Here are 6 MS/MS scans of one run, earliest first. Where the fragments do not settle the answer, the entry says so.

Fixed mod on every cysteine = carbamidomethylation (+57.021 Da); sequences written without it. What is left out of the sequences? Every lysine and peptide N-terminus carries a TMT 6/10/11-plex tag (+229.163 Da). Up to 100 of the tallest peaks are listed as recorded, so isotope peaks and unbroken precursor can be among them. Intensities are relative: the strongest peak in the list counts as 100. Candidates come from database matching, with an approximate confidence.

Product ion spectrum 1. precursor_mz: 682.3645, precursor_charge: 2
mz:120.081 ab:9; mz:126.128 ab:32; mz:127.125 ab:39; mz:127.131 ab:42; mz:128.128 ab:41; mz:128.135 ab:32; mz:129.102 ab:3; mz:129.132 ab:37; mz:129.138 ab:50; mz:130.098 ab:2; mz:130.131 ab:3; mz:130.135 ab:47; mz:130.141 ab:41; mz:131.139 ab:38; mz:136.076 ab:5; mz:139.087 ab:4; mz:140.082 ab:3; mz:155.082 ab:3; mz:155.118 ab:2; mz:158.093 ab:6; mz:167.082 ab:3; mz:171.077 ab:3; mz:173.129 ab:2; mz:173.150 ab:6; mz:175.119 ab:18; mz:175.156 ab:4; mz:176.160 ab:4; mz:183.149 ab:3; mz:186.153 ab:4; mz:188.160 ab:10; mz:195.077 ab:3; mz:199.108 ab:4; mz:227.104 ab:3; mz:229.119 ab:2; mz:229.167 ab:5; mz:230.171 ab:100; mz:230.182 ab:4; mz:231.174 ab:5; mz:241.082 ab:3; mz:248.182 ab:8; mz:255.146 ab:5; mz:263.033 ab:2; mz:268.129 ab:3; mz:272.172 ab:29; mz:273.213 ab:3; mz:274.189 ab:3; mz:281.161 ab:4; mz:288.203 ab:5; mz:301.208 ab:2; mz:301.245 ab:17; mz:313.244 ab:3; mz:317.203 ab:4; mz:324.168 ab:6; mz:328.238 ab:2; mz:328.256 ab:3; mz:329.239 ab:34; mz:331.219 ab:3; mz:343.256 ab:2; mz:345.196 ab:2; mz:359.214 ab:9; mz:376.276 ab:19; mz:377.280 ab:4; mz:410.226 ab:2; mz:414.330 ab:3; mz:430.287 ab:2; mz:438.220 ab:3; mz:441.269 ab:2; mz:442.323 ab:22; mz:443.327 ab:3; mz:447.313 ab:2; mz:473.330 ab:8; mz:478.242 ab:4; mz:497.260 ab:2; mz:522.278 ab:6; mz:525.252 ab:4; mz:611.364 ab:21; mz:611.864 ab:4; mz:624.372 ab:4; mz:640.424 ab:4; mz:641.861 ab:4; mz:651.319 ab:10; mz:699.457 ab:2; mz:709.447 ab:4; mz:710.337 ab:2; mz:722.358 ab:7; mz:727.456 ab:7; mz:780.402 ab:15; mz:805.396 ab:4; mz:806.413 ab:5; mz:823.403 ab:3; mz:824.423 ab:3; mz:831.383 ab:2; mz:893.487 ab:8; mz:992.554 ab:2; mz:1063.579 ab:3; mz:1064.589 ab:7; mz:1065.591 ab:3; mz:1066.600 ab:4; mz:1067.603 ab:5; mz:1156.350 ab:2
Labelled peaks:
- y1 +R, 175.119
- y2 +P, 272.172
- b1 +V, 329.239
- b2 +L, 442.323
- b4 +PT, 640.424
- b5 +S, 727.456
- y1-NH3, 158.093
- y2-NH3, 255.146
- y8-H3PO4, 824.423
- b5-H2O, 709.447
- a1, 301.245
- a2, 414.330
- a5, 699.457
- cleaved tag, 230.171
- reporter ion, 126.128
- reporter ion, 127.125
- reporter ion, 127.131
- reporter ion, 128.128
- reporter ion, 128.135
- reporter ion, 129.132
- reporter ion, 129.138
- reporter ion, 130.131
- reporter ion, 130.135
- reporter ion, 130.141
- reporter ion, 131.139
- cleaved tag iso1, 231.174
- b2 iso1, 443.327
Top candidate: VLPTSPTS(+79.97)PR
Estimated confidence: 0.95
Mods: phosphorylation on S8 | Matched intensity: 66% | Order not shown by the fragments: P3-T4, P6-S8

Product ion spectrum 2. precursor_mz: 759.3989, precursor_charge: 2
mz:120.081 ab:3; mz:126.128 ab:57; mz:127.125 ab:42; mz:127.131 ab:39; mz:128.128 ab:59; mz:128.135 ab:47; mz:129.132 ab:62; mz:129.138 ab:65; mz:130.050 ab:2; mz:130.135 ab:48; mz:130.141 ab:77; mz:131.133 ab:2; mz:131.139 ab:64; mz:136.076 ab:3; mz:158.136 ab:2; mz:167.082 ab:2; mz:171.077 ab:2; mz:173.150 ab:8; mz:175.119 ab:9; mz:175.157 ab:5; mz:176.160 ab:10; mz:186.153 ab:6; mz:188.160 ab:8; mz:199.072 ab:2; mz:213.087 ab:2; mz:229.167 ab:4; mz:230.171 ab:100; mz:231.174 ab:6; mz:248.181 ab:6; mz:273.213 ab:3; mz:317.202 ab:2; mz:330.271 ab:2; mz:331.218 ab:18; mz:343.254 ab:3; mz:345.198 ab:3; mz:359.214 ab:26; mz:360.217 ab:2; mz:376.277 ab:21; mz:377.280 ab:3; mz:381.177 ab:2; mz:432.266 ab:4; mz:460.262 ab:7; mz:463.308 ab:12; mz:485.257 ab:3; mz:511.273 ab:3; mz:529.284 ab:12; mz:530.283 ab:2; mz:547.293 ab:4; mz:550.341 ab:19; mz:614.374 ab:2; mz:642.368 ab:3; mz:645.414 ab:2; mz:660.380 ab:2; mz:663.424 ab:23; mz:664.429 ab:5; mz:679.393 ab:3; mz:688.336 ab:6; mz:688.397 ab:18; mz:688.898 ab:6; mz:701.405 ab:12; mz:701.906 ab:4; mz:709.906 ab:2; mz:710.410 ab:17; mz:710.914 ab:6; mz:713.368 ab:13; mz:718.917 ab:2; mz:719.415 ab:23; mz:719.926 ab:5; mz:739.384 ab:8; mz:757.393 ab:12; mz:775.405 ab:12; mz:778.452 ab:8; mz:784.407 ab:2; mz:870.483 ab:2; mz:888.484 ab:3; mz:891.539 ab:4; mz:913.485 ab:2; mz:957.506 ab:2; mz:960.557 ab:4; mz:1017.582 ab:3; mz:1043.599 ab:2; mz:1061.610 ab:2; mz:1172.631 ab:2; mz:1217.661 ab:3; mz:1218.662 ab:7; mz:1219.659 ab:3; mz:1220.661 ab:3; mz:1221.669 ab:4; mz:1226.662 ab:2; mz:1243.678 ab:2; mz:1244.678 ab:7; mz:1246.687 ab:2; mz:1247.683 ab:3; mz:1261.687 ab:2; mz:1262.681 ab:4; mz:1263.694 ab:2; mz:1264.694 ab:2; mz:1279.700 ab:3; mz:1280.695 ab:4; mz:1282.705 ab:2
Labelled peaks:
- y1 +K, 376.277
- y2 +S, 463.308
- y3 +S, 550.341
- y4 +I, 663.424
- y5 +D, 778.452
- y6 +L, 891.539
- b1 +E, 359.214
- b2 +T, 460.262
- y4-H2O, 645.414
- y7-H3PO4, 960.557
- y8-H3PO4, 1061.610
- b3-H3PO4, 529.284
- b4-H3PO4, 642.368
- b5-H3PO4, 757.393
- b6-H3PO4, 870.483
- b7-H3PO4, 957.506
- a1, 331.218
- a2, 432.266
- precursor-H3PO4²⁺, 710.410
- cleaved tag, 230.171
- reporter ion, 126.128
- reporter ion, 127.125
- reporter ion, 127.131
- reporter ion, 128.128
- reporter ion, 128.135
- reporter ion, 129.132
- reporter ion, 129.138
- reporter ion, 130.135
- reporter ion, 130.141
- reporter ion, 131.133
- reporter ion, 131.139
- cleaved tag iso1, 231.174
- b1 iso1, 360.217
- y1 iso1, 377.280
- b3-H3PO4 iso1, 530.283
- y4 iso1, 664.429
- precursor-H3PO4²⁺ iso1, 710.914
Top candidate: ETS(+79.97)LDISSK
Estimated confidence: 0.98
Mods: phosphorylation on S3 | Matched intensity: 76% | Order not shown by the fragments: none

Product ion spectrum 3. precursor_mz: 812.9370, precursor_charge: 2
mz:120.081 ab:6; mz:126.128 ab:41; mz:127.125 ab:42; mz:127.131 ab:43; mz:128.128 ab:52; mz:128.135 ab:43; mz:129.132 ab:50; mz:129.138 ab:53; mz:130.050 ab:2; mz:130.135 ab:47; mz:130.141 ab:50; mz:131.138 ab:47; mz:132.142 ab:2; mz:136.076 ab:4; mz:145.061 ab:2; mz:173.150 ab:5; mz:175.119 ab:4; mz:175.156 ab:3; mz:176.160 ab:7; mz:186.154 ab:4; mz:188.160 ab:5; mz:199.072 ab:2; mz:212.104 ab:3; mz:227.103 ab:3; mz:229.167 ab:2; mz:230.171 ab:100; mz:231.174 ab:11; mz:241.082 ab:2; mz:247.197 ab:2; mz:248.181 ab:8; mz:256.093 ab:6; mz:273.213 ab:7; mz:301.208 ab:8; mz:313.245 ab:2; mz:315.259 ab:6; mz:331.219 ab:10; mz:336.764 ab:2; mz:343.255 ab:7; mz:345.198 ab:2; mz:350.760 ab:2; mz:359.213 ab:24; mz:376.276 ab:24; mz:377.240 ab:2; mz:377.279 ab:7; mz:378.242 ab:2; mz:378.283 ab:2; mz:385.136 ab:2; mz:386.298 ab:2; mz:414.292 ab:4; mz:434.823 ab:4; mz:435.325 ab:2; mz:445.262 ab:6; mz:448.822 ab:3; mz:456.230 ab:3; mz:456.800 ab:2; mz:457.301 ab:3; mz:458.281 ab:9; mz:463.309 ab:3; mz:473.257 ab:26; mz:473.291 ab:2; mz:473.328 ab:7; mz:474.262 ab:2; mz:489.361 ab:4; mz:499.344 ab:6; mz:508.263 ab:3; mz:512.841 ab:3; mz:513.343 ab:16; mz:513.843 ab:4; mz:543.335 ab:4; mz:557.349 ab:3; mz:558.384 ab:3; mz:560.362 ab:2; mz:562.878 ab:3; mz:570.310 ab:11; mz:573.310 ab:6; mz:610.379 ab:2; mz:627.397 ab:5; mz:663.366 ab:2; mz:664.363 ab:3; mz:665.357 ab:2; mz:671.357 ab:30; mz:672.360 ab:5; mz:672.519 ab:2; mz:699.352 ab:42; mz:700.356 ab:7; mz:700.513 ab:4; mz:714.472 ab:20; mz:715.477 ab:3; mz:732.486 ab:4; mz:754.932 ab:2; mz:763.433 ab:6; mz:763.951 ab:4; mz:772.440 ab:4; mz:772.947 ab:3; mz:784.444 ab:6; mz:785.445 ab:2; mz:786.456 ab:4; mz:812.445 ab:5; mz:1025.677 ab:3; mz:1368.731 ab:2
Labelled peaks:
- y1 +K, 376.276
- y2 +P, 473.328
- y3 +S, 560.362
- y5 +PE, 786.456
- b1 +L, 343.255
- b2 +D, 458.281
- b3 +V, 557.349
- y3-NH3, 543.335
- a1, 315.259
- precursor-H3PO4²⁺, 763.951
- cleaved tag, 230.171
- reporter ion, 126.128
- reporter ion, 127.125
- reporter ion, 127.131
- reporter ion, 128.128
- reporter ion, 128.135
- reporter ion, 129.132
- reporter ion, 129.138
- reporter ion, 130.135
- reporter ion, 130.141
- reporter ion, 131.138
- reporter ion iso1, 132.142
- cleaved tag iso1, 231.174
- y1 iso1, 377.279
- y1 iso2, 378.283
Top candidate: LDVTT(+79.97)PESPK
Estimated confidence: 0.60
Lower-ranked matches: LDVT(+79.97)TPESPK - 0.30
Positional isomers that this scan does not fully resolve.

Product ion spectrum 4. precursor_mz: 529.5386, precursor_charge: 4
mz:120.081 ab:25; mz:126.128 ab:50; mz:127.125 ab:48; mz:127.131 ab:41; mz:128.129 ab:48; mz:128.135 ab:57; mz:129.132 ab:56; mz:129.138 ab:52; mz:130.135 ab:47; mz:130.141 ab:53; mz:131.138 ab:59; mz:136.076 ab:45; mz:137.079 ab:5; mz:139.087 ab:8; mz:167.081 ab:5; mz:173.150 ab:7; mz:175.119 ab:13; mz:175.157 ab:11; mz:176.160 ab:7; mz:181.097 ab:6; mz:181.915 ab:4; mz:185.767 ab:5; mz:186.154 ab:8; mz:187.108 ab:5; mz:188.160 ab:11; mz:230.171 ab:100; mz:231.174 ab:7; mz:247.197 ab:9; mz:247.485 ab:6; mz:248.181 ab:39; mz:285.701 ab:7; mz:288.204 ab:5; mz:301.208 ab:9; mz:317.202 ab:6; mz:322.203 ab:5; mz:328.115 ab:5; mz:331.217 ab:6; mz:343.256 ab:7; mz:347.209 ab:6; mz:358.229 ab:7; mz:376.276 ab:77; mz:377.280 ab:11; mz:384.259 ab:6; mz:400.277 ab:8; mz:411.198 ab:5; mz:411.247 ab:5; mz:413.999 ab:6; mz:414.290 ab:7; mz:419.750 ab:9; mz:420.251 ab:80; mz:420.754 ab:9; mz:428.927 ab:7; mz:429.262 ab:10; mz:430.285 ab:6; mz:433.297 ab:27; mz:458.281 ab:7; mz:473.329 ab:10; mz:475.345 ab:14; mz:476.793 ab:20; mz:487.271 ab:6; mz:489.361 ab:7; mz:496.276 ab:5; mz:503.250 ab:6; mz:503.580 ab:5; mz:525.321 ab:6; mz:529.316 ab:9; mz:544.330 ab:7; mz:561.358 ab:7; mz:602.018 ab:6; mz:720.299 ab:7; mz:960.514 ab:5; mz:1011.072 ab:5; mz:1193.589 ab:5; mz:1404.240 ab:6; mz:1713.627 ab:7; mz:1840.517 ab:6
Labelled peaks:
- y1 +K, 376.276
- y2 +V, 475.345
- b1 +A, 301.208
- b2 +L, 414.290
- b3²⁺ +R, 285.701
- b6²⁺ +PGD, 420.251
- b7²⁺ +L, 476.793
- b8²⁺ +P, 525.321
- b6-H2O²⁺, 411.247
- PDD internal, 328.115
- cleaved tag, 230.171
- reporter ion, 126.128
- reporter ion, 127.125
- reporter ion, 127.131
- reporter ion, 128.129
- reporter ion, 128.135
- reporter ion, 129.132
- reporter ion, 129.138
- reporter ion, 130.135
- reporter ion, 130.141
- reporter ion, 131.138
- cleaved tag iso1, 231.174
- y1 iso1, 377.280
- b6²⁺ iso1, 420.754
Top candidate: ALRPGDLPPS(+79.97)PDDVK
Estimated confidence: 0.99
Mods: phosphorylation on S10 | Matched intensity: 65% | Order not shown by the fragments: P4-D6, P9-D13

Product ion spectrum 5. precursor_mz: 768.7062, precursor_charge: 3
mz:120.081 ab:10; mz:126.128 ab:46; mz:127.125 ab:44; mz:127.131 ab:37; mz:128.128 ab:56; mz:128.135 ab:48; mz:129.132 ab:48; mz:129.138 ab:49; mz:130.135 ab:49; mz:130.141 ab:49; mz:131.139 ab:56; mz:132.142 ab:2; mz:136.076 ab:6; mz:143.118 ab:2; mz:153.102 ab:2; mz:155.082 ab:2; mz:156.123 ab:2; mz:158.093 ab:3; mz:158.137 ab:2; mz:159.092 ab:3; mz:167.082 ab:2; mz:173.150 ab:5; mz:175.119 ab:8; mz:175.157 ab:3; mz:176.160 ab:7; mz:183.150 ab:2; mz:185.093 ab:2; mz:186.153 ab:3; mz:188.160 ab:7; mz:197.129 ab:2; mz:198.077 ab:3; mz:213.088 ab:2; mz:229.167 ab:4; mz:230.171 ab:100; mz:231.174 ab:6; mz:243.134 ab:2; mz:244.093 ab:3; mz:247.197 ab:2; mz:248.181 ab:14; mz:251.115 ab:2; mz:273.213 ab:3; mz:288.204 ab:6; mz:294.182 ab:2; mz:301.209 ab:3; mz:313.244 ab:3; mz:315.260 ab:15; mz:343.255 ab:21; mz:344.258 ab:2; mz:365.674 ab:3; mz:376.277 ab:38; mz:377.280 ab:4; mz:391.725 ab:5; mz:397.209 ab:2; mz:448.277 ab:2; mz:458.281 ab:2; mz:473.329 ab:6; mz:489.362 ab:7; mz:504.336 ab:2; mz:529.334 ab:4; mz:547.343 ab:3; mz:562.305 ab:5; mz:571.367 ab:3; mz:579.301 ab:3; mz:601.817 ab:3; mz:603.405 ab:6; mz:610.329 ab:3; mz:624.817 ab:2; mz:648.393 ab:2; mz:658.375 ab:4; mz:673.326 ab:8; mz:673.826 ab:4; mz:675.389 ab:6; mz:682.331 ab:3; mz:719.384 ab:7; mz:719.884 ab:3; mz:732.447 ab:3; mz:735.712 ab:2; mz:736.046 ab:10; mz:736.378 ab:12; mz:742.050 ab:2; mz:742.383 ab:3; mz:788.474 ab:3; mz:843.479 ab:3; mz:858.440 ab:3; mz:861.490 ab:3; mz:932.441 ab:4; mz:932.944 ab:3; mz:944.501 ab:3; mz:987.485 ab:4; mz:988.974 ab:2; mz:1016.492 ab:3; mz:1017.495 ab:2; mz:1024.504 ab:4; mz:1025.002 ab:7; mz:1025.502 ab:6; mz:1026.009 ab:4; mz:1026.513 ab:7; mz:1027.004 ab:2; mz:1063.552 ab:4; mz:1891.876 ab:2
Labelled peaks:
- y1 +K, 376.277
- y2 +L, 489.362
- y3 +N, 603.405
- y4 +E, 732.447
- y5 +E, 861.490
- y7 +SD, 1063.552
- y8²⁺ +R, 610.329
- b1 +L, 343.255
- b2 +W, 529.334
- b3 +E, 658.375
- y5-H2O, 843.479
- y8-NH3²⁺, 601.817
- y13-H3PO4²⁺, 932.441
- b5-H3PO4, 858.440
- b6-H3PO4, 987.485
- b9-H3PO4²⁺, 673.326
- a1, 315.260
- precursor-H3PO4³⁺, 736.046
- W immonium, 159.092
- cleaved tag, 230.171
- reporter ion, 126.128
- reporter ion, 127.125
- reporter ion, 127.131
- reporter ion, 128.128
- reporter ion, 128.135
- reporter ion, 129.132
- reporter ion, 129.138
- reporter ion, 130.135
- reporter ion, 130.141
- reporter ion, 131.139
- reporter ion iso1, 132.142
- cleaved tag iso1, 231.174
- b1 iso1, 344.258
- y1 iso1, 377.280
- b9-H3PO4²⁺ iso1, 673.826
- precursor-H3PO4³⁺ iso1, 736.378
- y13-H3PO4²⁺ iso1, 932.944
Top candidate: LWES(+79.97)MERSDEENLK
Estimated confidence: 0.95
Mods: phosphorylation on S4 | Matched intensity: 76% | Order not shown by the fragments: S4-E6, S8-D9

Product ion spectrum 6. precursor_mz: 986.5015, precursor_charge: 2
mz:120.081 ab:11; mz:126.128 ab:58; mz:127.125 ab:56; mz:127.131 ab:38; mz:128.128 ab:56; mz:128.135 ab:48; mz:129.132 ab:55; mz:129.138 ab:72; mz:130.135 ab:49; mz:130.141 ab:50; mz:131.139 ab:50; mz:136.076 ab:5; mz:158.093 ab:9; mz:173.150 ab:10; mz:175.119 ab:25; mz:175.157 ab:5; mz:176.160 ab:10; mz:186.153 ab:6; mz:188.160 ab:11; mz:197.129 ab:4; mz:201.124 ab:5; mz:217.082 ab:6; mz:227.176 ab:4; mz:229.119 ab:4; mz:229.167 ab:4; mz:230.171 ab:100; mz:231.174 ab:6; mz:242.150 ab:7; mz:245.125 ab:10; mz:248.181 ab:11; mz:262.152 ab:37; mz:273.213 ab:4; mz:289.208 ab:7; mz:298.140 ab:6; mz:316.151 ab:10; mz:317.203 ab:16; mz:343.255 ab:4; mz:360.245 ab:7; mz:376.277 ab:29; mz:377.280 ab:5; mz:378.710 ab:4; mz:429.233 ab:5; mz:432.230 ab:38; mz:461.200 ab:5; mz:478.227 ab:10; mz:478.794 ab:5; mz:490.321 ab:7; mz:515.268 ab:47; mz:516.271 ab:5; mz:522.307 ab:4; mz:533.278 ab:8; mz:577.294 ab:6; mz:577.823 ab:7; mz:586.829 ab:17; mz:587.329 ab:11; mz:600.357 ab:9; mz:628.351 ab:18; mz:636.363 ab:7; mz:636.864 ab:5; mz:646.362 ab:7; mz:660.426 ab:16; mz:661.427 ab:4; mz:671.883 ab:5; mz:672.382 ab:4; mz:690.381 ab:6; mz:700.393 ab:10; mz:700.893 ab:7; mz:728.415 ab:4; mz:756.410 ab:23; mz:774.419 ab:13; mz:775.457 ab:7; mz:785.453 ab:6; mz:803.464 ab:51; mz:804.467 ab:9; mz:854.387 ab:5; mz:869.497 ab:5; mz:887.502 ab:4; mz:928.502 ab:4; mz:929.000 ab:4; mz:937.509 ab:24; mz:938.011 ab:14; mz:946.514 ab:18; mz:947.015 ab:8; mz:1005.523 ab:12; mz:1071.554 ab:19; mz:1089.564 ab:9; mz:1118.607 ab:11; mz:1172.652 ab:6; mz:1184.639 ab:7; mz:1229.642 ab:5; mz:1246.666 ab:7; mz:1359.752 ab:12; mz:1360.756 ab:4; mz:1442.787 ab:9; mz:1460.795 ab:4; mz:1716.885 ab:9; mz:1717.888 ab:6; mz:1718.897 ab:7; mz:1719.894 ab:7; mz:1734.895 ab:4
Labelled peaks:
- y1 +R, 175.119
- y2 +S, 262.152
- y4 +SE, 478.227
- y5 +V, 577.294
- y6 +L, 690.381
- y7 +L, 803.464
- y9 +SD, 1005.523
- y10 +I, 1118.607
- y11 +Q, 1246.666
- y12 +L, 1359.752
- b1 +S, 317.203
- b2 +D, 432.230
- b5 +T(+79.97)LQ, 854.387
- y1-NH3, 158.093
- y2-NH3, 245.125
- y4-NH3, 461.200
- y7-H2O, 785.453
- y11-NH3, 1229.642
- y13-H3PO4, 1442.787
- b3-H3PO4, 515.268
- b4-H3PO4, 628.351
- b5-H3PO4, 756.410
- b6-H3PO4, 869.497
- b8-H3PO4, 1071.554
- b9-H3PO4, 1184.639
- a1, 289.208
- precursor-H3PO4²⁺, 937.509
- IS internal, 201.124
- SE internal, 217.082
- LL internal, 227.176
- DL internal, 229.119
- LQ internal, 242.150
- ISD-H2O internal, 298.140
- ISD internal, 316.151
- ISDL internal, 429.233
- cleaved tag, 230.171
- reporter ion, 126.128
- reporter ion, 127.125
- reporter ion, 127.131
- reporter ion, 128.128
- reporter ion, 128.135
- reporter ion, 129.132
- reporter ion, 129.138
- reporter ion, 130.135
- reporter ion, 130.141
- reporter ion, 131.139
- cleaved tag iso1, 231.174
- b3-H3PO4 iso1, 516.271
- y7 iso1, 804.467
- precursor-H3PO4²⁺ iso1, 938.011
- y12 iso1, 1360.756
Top candidate: SDT(+79.97)LQISDLLVSESR
Estimated confidence: 0.99
Mods: phosphorylation on T3 | Matched intensity: 75% | Order not shown by the fragments: S7-D8, S12-E13

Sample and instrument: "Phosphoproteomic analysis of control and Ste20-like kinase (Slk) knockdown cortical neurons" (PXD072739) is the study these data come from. Organism: Mus musculus. Protein cleavage by trypsin. The mass spectrometer used was Q Exactive, with HCD as the fragmentation method.